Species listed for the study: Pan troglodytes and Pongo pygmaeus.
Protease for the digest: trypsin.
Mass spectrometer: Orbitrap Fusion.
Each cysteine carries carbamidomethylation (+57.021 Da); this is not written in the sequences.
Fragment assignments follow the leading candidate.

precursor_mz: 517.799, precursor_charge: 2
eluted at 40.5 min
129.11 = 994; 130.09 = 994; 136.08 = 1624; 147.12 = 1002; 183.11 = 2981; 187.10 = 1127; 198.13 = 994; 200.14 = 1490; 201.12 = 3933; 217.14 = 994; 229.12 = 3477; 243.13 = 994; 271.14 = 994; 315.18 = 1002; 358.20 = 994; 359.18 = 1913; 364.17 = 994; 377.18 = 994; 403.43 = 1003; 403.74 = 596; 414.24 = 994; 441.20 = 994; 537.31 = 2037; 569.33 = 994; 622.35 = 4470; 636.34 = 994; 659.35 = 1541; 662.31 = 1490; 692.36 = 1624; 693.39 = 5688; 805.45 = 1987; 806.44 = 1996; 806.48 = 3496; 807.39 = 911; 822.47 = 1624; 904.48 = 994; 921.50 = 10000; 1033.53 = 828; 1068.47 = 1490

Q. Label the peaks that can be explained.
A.
y(5): 622.35
y(6) +A: 693.39
y(7) +L: 806.48
y(7)++: 403.74
y(8) +D: 921.50
b(2) +ID: 229.12
y(8)-NH3: 904.48
a(2): 201.12
int AAQ: 271.14
Y immonium: 136.08

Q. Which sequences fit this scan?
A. IDLAAQYIK 0.90

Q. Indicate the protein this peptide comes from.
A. Dynein axonemal heavy chain 17 (DNAH17, A0A2I3TJ66, Pan troglodytes), residues 2838 to 2846; it is shared, with other genes numbering 1.

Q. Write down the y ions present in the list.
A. y5, y6, y7 and y8.